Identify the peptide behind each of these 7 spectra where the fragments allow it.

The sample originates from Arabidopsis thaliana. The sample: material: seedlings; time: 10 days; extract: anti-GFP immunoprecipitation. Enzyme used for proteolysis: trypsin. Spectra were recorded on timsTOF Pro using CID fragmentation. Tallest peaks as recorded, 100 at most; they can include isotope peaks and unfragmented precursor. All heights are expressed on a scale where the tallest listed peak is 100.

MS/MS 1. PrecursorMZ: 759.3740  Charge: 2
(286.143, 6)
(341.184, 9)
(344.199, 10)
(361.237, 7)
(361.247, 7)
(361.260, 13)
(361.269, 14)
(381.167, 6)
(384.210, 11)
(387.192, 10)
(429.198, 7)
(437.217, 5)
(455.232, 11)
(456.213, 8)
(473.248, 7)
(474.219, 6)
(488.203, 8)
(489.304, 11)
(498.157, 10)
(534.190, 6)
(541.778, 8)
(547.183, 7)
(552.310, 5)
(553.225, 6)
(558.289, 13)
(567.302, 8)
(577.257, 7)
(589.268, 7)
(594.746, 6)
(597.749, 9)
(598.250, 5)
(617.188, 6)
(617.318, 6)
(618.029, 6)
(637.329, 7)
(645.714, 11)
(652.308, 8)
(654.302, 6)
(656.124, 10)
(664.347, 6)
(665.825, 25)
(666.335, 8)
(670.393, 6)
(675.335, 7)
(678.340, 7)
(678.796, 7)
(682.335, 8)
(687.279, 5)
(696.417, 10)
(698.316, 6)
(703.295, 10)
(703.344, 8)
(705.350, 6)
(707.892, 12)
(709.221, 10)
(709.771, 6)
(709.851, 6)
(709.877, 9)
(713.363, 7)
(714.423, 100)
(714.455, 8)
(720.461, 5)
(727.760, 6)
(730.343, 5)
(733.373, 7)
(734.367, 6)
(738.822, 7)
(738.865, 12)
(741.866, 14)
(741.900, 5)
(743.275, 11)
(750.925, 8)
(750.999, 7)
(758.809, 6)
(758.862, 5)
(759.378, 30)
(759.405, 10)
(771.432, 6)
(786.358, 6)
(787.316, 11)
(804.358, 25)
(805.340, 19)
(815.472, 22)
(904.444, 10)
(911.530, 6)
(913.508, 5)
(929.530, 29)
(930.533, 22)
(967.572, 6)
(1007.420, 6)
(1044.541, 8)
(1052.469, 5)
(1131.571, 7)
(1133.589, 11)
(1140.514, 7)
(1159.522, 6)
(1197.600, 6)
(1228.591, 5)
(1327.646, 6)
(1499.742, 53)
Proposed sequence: GIDTSDNTPQQTIK [confident]
Calculated monoisotopic mass: 1516.7369 Da
Peptide ends: one end was not made by the enzyme
Order not shown by the fragments: G1-D3, D6-N7, P9-Q10, T12-K14
Annotation:
* 361.247 = y3 +TIK
* 489.304 = y4 +Q
* 714.423 = y6 +PQ
* 815.472 = y7 +T
* 1044.541 = y9 +DN
* 1131.571 = y10 +S
* 286.143 = b3 +GID
* 387.192 = b4 +T
* 474.219 = b5 +S
* 703.295 = b7 +DN
* 804.358 = b8 +T
* 696.417 = y6-18
* 665.825 = y12-17^2
* 456.213 = b5-18
* 787.316 = b8-17
* 759.378 = precursor^2
* 455.232 = int. TPQQ

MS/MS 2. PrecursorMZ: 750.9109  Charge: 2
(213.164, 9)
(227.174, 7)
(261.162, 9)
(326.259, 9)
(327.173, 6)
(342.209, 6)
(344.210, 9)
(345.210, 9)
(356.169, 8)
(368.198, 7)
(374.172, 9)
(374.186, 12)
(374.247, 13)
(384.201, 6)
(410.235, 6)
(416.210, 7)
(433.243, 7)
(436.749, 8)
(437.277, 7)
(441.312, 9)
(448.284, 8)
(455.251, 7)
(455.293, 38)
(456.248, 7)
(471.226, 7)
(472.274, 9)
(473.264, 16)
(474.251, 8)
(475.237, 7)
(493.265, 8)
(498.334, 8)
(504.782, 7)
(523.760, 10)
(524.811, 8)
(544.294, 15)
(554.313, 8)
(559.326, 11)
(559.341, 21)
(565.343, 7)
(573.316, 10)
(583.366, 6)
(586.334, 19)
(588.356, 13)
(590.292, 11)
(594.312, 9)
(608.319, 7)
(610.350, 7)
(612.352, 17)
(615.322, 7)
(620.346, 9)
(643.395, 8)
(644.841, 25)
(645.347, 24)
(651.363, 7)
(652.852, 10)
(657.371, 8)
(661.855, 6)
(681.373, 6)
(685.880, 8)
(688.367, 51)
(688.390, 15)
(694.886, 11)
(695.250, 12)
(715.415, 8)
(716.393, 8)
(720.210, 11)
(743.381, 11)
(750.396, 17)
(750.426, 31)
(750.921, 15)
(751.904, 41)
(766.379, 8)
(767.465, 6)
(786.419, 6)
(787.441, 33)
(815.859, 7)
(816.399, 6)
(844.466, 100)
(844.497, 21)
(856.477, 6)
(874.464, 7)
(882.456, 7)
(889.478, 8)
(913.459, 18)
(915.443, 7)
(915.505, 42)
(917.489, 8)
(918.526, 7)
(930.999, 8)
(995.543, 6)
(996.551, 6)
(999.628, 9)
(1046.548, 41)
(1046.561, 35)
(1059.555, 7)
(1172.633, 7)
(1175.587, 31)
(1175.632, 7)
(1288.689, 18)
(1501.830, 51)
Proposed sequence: none found

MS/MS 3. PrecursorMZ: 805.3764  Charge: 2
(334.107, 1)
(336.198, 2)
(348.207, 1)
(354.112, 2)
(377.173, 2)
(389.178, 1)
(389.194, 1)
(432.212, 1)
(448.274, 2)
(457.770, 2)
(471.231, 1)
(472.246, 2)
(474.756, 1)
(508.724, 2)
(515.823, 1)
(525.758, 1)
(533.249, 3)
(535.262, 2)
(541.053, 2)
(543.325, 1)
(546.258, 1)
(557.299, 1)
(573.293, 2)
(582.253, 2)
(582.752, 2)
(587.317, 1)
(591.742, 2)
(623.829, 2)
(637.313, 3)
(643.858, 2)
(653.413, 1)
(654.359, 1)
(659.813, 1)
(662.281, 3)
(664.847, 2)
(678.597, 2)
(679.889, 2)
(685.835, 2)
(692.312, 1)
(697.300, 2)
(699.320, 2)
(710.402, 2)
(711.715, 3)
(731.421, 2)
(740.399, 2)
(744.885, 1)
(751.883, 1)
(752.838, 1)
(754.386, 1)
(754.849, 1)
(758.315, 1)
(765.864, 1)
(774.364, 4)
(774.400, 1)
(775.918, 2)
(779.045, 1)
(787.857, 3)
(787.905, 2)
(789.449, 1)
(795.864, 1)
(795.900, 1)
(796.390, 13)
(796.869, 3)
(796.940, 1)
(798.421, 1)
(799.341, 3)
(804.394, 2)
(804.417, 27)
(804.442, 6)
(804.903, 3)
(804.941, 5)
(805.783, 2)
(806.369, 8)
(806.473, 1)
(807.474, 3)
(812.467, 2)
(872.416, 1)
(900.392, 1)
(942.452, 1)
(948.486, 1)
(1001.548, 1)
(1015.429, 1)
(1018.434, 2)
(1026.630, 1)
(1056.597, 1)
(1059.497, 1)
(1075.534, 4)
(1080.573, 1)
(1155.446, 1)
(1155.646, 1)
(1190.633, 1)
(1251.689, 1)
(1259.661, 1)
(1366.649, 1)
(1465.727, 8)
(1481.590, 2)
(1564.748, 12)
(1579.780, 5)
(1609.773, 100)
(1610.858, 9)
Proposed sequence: (+57.02)-SPYQEHTDFLSTK [doubtful]
Annotation:
* 448.274 = y4
* 948.486 = y8
* 662.281 = b5
* 799.341 = b6 +H
* 900.392 = b7 +T
* 1015.429 = b8 +D
* 1059.497 = y9-18
* 796.869 = precursor-17^2

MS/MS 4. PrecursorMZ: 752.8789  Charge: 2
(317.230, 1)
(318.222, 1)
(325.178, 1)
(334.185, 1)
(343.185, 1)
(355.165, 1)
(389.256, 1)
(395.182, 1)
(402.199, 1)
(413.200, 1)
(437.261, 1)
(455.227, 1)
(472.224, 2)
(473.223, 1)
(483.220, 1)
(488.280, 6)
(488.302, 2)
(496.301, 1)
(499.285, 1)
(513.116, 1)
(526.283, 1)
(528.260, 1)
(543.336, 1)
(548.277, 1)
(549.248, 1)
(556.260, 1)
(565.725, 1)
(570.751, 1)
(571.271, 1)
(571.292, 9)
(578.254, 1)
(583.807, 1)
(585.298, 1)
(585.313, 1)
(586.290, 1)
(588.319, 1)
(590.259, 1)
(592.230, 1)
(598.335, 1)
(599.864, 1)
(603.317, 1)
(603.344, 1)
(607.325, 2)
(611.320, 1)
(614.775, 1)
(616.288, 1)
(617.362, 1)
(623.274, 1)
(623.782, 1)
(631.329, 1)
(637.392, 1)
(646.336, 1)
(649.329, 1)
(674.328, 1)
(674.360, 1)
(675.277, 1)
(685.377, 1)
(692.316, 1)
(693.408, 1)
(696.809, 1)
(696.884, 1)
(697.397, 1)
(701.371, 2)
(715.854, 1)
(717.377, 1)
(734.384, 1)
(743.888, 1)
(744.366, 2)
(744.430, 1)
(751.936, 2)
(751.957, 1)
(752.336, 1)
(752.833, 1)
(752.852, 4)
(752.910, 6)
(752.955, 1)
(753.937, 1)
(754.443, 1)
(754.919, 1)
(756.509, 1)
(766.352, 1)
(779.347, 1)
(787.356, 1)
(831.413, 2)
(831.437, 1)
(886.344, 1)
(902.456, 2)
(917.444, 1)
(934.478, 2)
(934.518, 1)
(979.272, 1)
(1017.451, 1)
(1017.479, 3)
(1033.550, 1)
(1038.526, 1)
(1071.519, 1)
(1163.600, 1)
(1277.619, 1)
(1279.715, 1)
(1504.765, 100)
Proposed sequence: ARDEVPYAN(+0.98)GNGLK [leaning]
Annotation:
* 603.317 = y6
* 674.360 = y7 +A
* 934.478 = y9 +PY
* 1033.550 = y10 +V
* 1277.619 = y12 +DE
* 472.224 = b4
* 571.292 = b5 +V
* 831.413 = b7 +PY
* 902.456 = b8 +A
* 1017.479 = b9 +N(+0.98)
* 586.290 = y6-17
* 917.444 = y9-17
* 614.775 = b12-17^2
* 744.366 = precursor-17^2
* 1504.765 = precursor
* 473.223 = b4 isotope

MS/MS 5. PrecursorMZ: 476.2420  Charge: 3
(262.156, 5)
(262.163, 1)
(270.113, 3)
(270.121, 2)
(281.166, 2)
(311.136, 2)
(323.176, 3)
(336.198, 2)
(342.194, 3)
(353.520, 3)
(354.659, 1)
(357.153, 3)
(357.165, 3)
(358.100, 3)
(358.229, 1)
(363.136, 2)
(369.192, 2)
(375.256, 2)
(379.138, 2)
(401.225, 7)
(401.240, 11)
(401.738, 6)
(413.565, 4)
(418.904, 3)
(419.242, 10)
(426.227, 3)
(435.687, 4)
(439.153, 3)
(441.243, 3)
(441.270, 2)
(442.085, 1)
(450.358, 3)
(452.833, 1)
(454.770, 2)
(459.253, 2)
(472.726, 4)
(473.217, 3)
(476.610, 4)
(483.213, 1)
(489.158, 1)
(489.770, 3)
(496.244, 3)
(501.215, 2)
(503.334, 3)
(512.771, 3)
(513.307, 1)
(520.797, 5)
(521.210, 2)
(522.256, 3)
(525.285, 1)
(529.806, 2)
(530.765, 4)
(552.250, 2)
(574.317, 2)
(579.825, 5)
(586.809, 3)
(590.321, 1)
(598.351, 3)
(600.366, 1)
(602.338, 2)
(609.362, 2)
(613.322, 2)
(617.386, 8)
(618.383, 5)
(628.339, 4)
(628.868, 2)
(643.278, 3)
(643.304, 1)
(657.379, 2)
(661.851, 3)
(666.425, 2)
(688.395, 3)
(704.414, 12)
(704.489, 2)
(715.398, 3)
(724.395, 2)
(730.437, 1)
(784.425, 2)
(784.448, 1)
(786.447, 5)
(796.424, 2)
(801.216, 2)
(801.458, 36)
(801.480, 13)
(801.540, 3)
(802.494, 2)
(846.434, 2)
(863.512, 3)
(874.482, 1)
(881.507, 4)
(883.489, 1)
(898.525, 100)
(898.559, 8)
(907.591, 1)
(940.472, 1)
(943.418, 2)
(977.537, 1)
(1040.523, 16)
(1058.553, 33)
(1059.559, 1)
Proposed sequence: DGPVC(+57.02)PPSNKLSR [confident]
Calculated monoisotopic mass: 1425.7034 Da
Peptide ends: one end was not made by the enzyme
Order not shown by the fragments: D1-P3, K10-L11, S12-R13
Annotation:
* 262.156 = y2 +SR
* 503.334 = y4 +KL
* 617.386 = y5 +N
* 704.414 = y6 +S
* 801.458 = y7 +P
* 401.240 = y7^2
* 898.525 = y8 +P
* 1058.553 = y9 +C(+57.02)
* 270.113 = b3 +DGP
* 600.366 = y5-17
* 784.448 = y7-17
* 881.507 = y8-17
* 441.243 = y8-17^2
* 357.165 = int. PVC(+57.02)
* 401.738 = y7^2 isotope
* 618.383 = y5 isotope
* 1059.559 = y9 isotope

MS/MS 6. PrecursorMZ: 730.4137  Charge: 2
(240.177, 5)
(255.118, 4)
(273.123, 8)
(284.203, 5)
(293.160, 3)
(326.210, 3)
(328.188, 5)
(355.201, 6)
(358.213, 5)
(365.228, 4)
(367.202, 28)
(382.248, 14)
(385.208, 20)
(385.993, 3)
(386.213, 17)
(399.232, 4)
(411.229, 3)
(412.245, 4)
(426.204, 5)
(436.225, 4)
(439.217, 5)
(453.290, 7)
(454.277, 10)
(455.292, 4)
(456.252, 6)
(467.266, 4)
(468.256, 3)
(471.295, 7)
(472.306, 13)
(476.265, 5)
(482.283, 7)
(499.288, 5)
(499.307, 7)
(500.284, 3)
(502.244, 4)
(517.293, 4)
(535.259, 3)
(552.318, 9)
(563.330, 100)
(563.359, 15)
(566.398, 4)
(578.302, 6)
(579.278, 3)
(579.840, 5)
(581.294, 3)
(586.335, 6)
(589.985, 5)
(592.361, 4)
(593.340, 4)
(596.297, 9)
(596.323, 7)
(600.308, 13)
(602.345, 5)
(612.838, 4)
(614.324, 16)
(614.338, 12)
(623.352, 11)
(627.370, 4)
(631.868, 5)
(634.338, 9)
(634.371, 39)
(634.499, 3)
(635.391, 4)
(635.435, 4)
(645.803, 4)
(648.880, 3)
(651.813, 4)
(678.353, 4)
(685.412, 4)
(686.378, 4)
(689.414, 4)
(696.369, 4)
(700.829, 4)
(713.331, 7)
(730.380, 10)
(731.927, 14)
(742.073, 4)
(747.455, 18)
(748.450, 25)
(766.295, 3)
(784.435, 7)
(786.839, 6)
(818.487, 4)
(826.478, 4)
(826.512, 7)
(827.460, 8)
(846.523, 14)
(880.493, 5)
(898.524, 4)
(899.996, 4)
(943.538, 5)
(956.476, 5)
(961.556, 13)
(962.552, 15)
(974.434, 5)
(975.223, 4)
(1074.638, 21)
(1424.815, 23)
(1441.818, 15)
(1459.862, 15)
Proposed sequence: LGSQLDVLAPVK(+57.02)Y [leaning]
Annotation:
* 367.202 = y2 +K(+57.02)Y
* 563.330 = y4 +PV
* 634.371 = y5 +A
* 747.455 = y6 +L
* 846.523 = y7 +V
* 961.556 = y8 +D
* 1074.638 = y9 +L
* 499.288 = b5
* 614.324 = b6 +D
* 826.478 = b8 +VL
* 943.538 = y8-18
* 593.340 = y10-17^2
* 696.369 = b7-17
* 880.493 = b9-17
* 273.123 = int. GSQ
* 284.203 = int. VLA
* 382.248 = int. PVK(+57.02)
* 399.232 = int. DVLA
* 453.290 = int. APVK(+57.02)
* 456.252 = int. QLDV
* 962.552 = y8 isotope

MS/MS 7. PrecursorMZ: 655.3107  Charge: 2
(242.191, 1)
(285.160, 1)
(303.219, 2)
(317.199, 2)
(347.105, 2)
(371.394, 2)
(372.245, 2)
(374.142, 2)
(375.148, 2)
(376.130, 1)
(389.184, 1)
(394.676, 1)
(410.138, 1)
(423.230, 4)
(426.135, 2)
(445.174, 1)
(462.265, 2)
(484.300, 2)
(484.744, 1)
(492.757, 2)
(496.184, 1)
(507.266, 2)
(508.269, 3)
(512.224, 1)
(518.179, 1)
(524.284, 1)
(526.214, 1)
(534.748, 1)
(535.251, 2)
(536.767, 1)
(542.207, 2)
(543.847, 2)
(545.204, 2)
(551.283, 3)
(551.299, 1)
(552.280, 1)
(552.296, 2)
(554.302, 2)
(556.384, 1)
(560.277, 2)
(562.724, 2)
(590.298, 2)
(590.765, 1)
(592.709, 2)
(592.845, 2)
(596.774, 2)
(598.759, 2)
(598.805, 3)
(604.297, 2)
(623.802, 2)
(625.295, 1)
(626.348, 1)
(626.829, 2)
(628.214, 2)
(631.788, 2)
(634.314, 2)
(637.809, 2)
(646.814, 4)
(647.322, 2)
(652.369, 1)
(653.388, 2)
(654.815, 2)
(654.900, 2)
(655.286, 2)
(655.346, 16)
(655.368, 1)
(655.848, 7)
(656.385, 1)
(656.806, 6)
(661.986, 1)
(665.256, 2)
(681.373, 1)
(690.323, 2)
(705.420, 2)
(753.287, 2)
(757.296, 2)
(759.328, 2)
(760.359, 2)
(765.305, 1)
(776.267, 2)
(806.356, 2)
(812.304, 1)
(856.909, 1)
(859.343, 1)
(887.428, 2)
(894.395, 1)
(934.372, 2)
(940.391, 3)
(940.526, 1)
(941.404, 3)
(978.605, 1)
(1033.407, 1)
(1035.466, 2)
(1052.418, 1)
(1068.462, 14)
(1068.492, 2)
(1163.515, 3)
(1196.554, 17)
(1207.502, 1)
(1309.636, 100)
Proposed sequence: IKQNC(+57.02)DQFEK [confident]
Calculated monoisotopic mass: 1308.6132 Da
Protein's organism: Bos taurus
Peptide ends: one end was not made by the enzyme
Order not shown by the fragments: C5-D6, F8-E9
Annotation:
* 423.230 = y3 +FEK
* 551.283 = y4 +Q
* 940.391 = y7 +NC(+57.02)D
* 1068.462 = y8 +Q
* 1196.554 = y9 +K
* 242.191 = b2 +IK
* 484.300 = b4 +QN
* 887.428 = b7 +C(+57.02)DQ
* 1163.515 = b9 +FE
* 526.214 = y8-17^2
* 646.814 = precursor-17^2
* 1309.636 = precursor